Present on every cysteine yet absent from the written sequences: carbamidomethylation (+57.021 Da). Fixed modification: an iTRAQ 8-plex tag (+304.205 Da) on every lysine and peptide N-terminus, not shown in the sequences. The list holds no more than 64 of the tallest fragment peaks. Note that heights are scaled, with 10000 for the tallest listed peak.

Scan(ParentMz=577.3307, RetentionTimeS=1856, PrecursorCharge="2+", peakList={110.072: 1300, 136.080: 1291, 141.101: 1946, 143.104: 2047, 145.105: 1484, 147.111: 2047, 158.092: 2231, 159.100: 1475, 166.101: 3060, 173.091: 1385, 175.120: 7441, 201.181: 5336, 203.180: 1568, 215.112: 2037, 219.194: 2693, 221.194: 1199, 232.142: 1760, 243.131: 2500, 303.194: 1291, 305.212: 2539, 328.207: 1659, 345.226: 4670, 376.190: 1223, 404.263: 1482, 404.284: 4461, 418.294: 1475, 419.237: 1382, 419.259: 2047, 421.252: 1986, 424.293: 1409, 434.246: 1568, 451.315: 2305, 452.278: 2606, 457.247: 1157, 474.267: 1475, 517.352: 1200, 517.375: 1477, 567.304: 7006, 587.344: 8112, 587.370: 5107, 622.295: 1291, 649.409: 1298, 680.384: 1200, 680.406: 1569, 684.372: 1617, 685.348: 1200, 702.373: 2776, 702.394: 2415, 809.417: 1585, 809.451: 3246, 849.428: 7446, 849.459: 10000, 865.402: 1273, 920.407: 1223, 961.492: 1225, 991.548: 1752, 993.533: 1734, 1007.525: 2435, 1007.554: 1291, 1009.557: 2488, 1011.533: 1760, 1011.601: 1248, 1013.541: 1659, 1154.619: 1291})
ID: FDIEIGR [0.50]; or FDIELGR [0.50]
Mass alone cannot separate the I and L versions.
Ions assigned (best match):
| m/z | ion |
|---|---|
| 175.120 | y1 |
| 232.142 | y2 |
| 345.226 | y3 |
| 474.267 | y4 |
| 587.344 | y5 |
| 702.373 | y6 |
| 452.278 | b1 |
| 567.304 | b2 |
| 680.384 | b3 |
| 809.451 | b4 |
| 158.092 | y1-NH3 |
| 215.112 | y2-NH3 |
| 457.247 | y4-NH3 |
| 684.372 | y6-H2O |
| 685.348 | y6-NH3 |
| 424.293 | a1 |
| 305.212 | cleaved tag |

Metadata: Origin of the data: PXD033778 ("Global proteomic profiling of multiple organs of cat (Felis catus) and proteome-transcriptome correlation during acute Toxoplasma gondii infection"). The biological material was derived from Felis catus. Cleaved with trypsin. Mass spectrometer: TripleTOF 5600.